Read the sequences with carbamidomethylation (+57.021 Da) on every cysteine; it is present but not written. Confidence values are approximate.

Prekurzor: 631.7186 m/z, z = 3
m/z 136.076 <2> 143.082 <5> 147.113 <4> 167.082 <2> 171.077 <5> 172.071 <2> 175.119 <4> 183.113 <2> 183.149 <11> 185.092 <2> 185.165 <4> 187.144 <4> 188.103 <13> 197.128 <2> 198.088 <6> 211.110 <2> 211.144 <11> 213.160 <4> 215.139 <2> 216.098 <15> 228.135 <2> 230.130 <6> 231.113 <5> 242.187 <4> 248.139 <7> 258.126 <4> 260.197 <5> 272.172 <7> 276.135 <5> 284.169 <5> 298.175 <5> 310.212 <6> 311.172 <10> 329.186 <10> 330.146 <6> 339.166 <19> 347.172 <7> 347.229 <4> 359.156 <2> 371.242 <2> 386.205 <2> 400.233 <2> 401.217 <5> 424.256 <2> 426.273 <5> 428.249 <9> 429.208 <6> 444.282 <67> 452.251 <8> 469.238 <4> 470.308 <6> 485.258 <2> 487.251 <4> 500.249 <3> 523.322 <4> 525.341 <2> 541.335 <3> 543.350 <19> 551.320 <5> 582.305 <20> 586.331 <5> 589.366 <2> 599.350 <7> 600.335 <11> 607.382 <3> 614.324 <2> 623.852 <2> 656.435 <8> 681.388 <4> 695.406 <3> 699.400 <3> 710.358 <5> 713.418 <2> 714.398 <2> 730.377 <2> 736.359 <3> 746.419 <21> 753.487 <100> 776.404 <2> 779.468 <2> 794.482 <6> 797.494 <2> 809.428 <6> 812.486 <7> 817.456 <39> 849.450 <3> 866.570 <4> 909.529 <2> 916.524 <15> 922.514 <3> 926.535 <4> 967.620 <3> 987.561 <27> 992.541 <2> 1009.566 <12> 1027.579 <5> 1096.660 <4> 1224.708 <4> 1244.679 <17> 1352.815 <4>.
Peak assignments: 147.113: y1; 260.197: y2; 347.229: y3; 444.282: y4; 543.350: y5; 656.435: y6; 753.487: y7; 866.570: y8; 967.620: y9; 1096.660: y10; 1352.815: y12; 216.098: b2; 428.249: b4; 541.335: b5; 797.494: b7; 926.535: b8; 1027.579: b9; 242.187: y2-H2O; 426.273: y4-H2O; 525.341: y5-H2O; 198.088: b2-H2O; 311.172: b3-H2O; 523.322: b5-H2O; 1009.566: b9-H2O; 188.103: a2; 167.082: int. PS-H2O; 183.149: int. LP-CO; 185.092: int. PS; 185.165: int. IV-CO; 187.144: int. TI-CO; 197.128: int. VP; 211.144: int. LP; 213.160: int. IV; 215.139: int. TI; 298.175: int. PSL; 310.212: int. PIV; 359.156: int. QET; 386.205: int. KQE; 487.251: int. KQET; 607.382: int. PIVPSL
Candidate: NTIVLKQETLPIVPSLK, probability 99%
Monoisotopic mass: 1892.1346 Da | Precursor error: -0.4 ppm | Matched intensity: 50% | Cleavages seen: 13 of 16 | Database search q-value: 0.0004

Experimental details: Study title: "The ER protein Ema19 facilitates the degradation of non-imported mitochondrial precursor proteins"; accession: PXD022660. Species in the dataset: Chlamydomonas reinhardtii and Saccharomyces cerevisiae. Experimental condition: material: cell lysate; medium: full medium with 2% glucose; extract: GFP-Trap co-immunoprecipitation, on-bead tryptic digest. Digestion protease: trypsin. Spectrometer: Q Exactive HF. Where isotope peaks gave a fragment's charge, it was converted to its singly charged m/z.